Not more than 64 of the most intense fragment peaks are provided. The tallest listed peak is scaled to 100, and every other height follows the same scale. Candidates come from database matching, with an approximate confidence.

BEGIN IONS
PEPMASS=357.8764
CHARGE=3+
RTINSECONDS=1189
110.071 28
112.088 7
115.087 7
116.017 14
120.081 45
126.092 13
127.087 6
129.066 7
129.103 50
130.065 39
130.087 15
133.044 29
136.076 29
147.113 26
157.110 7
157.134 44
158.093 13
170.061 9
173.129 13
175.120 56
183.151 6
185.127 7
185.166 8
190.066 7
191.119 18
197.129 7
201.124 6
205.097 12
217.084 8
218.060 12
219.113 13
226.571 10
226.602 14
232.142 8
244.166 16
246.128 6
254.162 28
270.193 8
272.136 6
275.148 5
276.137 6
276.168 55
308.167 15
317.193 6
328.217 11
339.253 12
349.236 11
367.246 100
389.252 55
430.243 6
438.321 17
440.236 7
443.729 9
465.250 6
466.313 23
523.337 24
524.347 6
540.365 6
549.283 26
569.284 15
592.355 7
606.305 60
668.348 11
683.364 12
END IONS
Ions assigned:
ion	m/z
y1 +R	175.120
y2 +T	276.168
y3 +I	389.252
y4 +C[+57.0215]	549.283
y4^2	275.148
y5 +G	606.305
b2 +RP	254.162
b3 +L	367.246
b4 +V	466.313
b5 +G	523.337
b6 +C[+57.0215]	683.364
y1-18	157.110
y1-17	158.093
b3-18	349.236
a3	339.253
a4	438.321
internal GC[+57.0215]-28	190.066
internal GC[+57.0215]	218.060
immonium R-17	112.088
immonium C(cam)	133.044
Best hit: RPLVGC[+57.0215]ITR (confidence 0.99)
Mods: carbamidomethylation on C6 | Molecular formula: C45H82N16O12S | Calculated mass: 1070.6019 Da | Mass error: +5.1 ppm | Explained intensity: 48% | Bond coverage: 7 of 8 | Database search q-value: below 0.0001 | Neutral mass: 1070.607 Da

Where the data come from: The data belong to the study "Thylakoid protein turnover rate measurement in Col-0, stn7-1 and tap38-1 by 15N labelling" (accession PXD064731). Sample organism: Arabidopsis thaliana. The study asks how state transitions affect thylakoid protein turnover in Arabidopsis. In vivo 15N labelling was used to measure turnover rates in wild type Col-0 and in stn7-1 and tap38-1 knockout mutants, which are locked in State I and State II respectively. Only two wild-type runs, at labelling time points T0 and T1, are present here. Conditions of this sample: strain: Col-0; genotype: wild type; treatment: 15N metabolic labelling. Proteins were proteolysed with trypsin. Fragmentation was carried out by HCD, with Orbitrap Exploris 240 as the instrument.